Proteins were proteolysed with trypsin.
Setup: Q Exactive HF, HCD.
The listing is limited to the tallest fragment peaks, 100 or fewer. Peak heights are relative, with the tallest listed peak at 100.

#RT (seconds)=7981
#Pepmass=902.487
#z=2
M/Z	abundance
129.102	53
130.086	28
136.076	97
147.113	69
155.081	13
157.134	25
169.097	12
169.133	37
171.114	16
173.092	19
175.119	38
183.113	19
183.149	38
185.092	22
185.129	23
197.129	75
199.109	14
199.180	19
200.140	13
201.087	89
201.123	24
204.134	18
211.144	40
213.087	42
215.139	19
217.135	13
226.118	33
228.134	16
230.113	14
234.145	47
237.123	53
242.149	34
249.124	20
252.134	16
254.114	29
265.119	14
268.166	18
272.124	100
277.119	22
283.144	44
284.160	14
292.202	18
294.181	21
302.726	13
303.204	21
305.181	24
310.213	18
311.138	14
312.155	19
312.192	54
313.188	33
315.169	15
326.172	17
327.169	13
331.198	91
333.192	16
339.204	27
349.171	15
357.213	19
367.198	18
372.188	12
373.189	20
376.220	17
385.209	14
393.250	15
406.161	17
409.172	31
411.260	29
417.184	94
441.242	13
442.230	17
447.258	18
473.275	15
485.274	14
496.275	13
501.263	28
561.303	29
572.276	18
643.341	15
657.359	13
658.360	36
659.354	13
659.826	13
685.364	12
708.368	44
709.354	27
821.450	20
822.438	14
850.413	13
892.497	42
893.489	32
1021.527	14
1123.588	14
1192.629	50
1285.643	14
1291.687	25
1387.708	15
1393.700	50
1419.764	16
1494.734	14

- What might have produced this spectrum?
  VPITPFQQALSYQPSK
Confidence: 0.99

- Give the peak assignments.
  147.113 [y1], 234.145 [y2], 331.198 [y3], 709.354 [y6], 822.438 [y7], 1021.527 [y9], 1393.700 [y12], 197.129 [b2], 310.213 [b3], 411.260 [b4], 129.102 [y1-H2O], 130.086 [y1-NH3], 313.188 [y3-H2O], 441.242 [y4-H2O], 442.230 [y4-NH3], 292.202 [b3-H2O], 393.250 [b4-H2O], 169.133 [a2], 294.181 [int(PIT-H2O)], 312.192 [int(PIT)], 373.189 [int(PFQ)], 685.364 [int(PFQQAL)], 136.076 [immonium Y]

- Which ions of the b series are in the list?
  b2, b3 and b4.

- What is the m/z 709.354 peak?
  The signal at m/z 709.354 is annotated y6: the last 6 residues (SYQPSK), charge 1+.